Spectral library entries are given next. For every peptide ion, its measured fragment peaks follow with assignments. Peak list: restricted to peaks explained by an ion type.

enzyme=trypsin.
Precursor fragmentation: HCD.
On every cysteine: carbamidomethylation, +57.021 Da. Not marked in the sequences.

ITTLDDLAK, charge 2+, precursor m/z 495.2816
74.061; 5 "T immonium"
84.082; 16 "K-NH3 immonium"
86.097; 100 "L/I immonium"
88.040; 4 "D immonium"
129.103; 15 "y1-H2O"
130.087; 13 "y1-NH3"
147.113; 16 "y1"
187.145; 11 "a2"
197.129; 5 "b2-H2O"
201.124; 7 "y2-NH3"
215.140; 8 "b2"
218.151; 2 "y2"
331.235; 2 "y3"
431.216; 2 "int(TTLD)"
445.195; 2 "int(TLDD)"
561.291; 2 "y5"
674.375; 2 "y6"
775.422; 5 "y7"
876.471; 3 "y8"
Confidence: confident, 99%

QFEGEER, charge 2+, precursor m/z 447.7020
84.045; 100 "E-H2O immonium"
101.071; 29 "a1"
102.056; 85 "E immonium"
112.087; 9 "R-NH3 immonium"
120.081; 45 "F immonium"
158.092; 13 "y1-NH3"
175.119; 67 "y1"
248.139; 13 "a2"
258.124; 19 "b2-H2O"
259.109; 12 "b2-NH3"
304.161; 45 "y2"
433.205; 7 "y3"
438.696; 62 "prec-H2O(2+)"
490.226; 63 "y4"
601.258; 22 "y5-H2O"
619.269; 58 "y5"
766.333; 8 "y6"
Confidence: confident, 99%

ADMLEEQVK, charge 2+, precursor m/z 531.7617
84.045; 19 "E-H2O immonium"
84.082; 32 "K-NH3 immonium"
86.097; 100 "L/I immonium"
101.072; 11 "Q immonium"
102.055; 7 "E immonium"
104.053; 52 "M immonium"
129.103; 30 "y1-H2O"
130.086; 22 "y1-NH3"
147.113; 27 "y1"
159.077; 12 "a2"
187.072; 10 "b2"
246.181; 5 "y2"
318.113; 5 "b3"
369.140; 5 "int(EEQ-H2O)"
374.241; 7 "y3"
387.153; 5 "int(EEQ)"
503.282; 7 "y4"
632.326; 17 "y5"
745.407; 16 "y6"
876.450; 7 "y7"
Confidence: confident, 99%